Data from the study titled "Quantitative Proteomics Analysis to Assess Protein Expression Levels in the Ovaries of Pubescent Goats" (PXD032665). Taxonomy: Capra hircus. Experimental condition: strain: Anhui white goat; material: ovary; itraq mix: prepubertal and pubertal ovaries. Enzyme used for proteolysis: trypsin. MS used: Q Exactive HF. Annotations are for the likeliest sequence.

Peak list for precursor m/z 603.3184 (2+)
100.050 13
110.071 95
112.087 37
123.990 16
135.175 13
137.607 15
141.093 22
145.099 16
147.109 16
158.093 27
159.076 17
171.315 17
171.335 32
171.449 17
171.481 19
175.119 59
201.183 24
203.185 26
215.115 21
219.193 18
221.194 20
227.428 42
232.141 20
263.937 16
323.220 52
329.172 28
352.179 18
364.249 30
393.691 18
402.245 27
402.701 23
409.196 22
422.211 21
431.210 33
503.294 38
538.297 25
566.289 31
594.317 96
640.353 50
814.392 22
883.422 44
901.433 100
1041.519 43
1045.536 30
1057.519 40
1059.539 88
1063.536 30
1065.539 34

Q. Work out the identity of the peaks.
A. 175.12 -> y1; 232.14 -> y2; 402.25 -> y4; 503.29 -> y5; 640.35 -> y6; 814.39 -> y7; 566.29 -> b2; 402.70 -> b4 2+; 431.21 -> b5 2+; 158.09 -> y1-NH3; 215.12 -> y2-NH3; 393.69 -> b4-H2O 2+; 422.21 -> b5-H2O 2+; 364.25 -> a1; 538.30 -> a2; 594.32 -> precursor-H2O 2+; 159.08 -> internal TG; 110.07 -> imm. H; 112.09 -> imm. R-NH3

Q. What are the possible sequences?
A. [+304.2054]-SC[+71.0371]HTGLGR
ID confidence: highly likely